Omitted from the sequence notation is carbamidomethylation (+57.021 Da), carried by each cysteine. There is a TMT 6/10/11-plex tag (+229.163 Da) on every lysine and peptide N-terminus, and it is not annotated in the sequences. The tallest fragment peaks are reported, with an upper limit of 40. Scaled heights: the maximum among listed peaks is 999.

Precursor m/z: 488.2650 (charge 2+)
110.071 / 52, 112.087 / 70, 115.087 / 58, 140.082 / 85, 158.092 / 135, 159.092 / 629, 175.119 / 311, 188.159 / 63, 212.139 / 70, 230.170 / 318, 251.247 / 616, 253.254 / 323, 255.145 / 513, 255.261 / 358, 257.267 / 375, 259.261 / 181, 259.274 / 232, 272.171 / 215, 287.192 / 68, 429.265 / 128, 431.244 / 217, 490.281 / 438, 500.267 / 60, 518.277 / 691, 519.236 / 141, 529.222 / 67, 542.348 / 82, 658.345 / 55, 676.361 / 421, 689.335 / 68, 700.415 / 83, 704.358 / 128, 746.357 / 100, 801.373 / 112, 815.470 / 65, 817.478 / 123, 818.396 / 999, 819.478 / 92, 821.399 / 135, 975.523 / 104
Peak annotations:
112.087	imm R-NH3
158.092	y1-NH3
159.092	imm W
175.119	y1
230.170	cleaved tag
255.145	y2-NH3
272.171	y2
287.192	b1
431.244	b3
490.281	a4
500.267	b4-H2O
518.277	b4
676.361	a5
689.335	y6
704.358	b5
975.523	precursor
Match: GSGSWPR, probability 98%
Formula: C40[13C]4H67N12[15N]O12 | Error: +1.8 ppm | Explained intensity: 49% | Bonds covered: 5 of 6 | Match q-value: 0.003 | Observed mass: 974.515 Da | Cleavage: one end was not made by the enzyme | Stretches of unproven order: S2-G3

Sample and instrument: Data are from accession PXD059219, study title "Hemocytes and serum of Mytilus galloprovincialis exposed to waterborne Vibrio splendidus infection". organism=Mytilus galloprovincialis. The sample: run type: fraction series; material: hemocytes; tmt mix: 5 control and 5 Vibrio splendidus infected pools; fraction: high pH fraction 5. Enzyme: trypsin. Mass spectrometer used: LTQ Orbitrap Elite.